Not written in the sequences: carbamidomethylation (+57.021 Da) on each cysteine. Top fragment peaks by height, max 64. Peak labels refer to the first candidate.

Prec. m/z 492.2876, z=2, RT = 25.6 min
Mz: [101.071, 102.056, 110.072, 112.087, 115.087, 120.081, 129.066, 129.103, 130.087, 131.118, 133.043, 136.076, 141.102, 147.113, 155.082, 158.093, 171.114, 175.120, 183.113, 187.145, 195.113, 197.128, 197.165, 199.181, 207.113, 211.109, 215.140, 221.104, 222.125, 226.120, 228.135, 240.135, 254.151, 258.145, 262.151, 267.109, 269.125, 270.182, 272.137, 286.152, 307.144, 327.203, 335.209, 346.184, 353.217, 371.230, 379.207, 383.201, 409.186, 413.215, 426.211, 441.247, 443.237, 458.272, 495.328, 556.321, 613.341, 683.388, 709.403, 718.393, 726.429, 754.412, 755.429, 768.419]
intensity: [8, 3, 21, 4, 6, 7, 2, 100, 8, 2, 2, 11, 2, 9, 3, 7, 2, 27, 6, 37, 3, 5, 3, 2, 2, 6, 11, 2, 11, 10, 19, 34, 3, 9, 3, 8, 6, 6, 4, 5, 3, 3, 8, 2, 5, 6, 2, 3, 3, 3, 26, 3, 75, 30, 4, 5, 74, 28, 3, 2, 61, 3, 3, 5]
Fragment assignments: {"y1+ +R": 175.120, "y3+ +GN": 346.184, "y4+ +P": 443.237, "y4++": 222.125, "y5+ +L": 556.321, "y6+ +G": 613.341, "y7+ +L": 726.429, "b2+ +EK": 258.145, "b3+ +L": 371.230, "y1-NH3+": 158.093, "y2-NH3+": 272.137, "y4-NH3+": 426.211, "y7-NH3+": 709.403, "b2-H2O+": 240.135, "b3-H2O+": 353.217, "a1+": 102.056, "int. PG": 155.082, "int. LG": 171.114, "int. PGN": 269.125, "Imm-R-NH3": 112.087}
Interpretation: EKLGLPGNR
Estimated probability: 0.99
Mods: none; Calculated mass: 982.5560 Da; Precursor error: +4.7 ppm; Bond coverage: 6 of 8; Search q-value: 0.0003; Residues the ladder does not order: E1-K2, G7-N8

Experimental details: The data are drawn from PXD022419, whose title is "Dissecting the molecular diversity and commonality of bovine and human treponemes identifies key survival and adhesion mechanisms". The sample: material: cell pellet. The proteins had been digested by trypsin. Acquisition instrument: Q Exactive.